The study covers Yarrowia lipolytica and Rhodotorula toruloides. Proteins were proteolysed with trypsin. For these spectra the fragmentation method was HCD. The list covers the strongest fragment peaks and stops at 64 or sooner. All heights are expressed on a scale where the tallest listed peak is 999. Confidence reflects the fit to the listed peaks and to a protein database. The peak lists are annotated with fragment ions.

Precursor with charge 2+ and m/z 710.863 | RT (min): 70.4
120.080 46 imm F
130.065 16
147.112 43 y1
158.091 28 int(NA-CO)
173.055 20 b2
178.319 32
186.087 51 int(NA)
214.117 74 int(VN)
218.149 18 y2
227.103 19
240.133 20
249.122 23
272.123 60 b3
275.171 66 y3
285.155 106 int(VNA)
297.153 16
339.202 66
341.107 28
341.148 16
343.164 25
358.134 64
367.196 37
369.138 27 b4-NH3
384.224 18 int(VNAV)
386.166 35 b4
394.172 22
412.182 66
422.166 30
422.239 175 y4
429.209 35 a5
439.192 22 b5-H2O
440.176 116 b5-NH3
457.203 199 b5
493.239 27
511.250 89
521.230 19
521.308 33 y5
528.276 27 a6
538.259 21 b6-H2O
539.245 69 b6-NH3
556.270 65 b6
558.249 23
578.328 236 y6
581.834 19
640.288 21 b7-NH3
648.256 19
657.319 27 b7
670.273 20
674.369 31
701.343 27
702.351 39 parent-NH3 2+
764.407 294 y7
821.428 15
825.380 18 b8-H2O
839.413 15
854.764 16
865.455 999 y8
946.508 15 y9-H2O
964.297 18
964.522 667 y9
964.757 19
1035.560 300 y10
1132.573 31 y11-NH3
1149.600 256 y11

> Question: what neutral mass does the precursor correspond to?
1419.711 Da, calculated as (m/z − 1.00728) × 2.

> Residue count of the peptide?
Its length is 14 residues.

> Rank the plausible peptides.
GDVNAVTWGVFGAK, almost certain